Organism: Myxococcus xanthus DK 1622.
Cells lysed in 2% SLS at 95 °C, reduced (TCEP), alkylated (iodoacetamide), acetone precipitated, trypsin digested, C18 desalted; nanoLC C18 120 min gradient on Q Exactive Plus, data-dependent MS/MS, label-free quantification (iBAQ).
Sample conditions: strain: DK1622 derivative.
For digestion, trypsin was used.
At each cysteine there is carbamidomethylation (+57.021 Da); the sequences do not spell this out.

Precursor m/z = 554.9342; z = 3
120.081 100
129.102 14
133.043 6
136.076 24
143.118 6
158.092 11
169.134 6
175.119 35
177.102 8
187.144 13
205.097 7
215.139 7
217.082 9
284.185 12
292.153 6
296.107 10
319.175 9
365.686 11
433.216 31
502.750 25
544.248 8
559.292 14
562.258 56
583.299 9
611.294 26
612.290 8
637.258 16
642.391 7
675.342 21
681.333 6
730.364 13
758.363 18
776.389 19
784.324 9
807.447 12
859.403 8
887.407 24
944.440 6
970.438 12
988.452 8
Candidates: {"YRSGFFETLENSGR": "99%"}
Elemental formula: C73H107N21O24 | Intensity explained: 71% | Bond coverage: 8 of 13 | Protein match: Lipoprotein (MXAN_7039, Q1CWS1) | Residues: 863-876 | Observed mass: 1661.781 Da
Peak identities: 175.119 y1; 319.175 y3; 433.216 y4; 562.258 y5; 675.342 y6; 776.389 y7; 611.294 b5; 758.363 b6; 887.407 b7; 988.452 b8; 158.092 y1-17; 544.248 y5-18; 970.438 b8-18; 583.299 a5; 730.364 a6; 177.102 GF-28 internal; 187.144 TL-28 internal; 205.097 GF internal; 215.139 TL internal; 120.081 imm F; 136.076 imm Y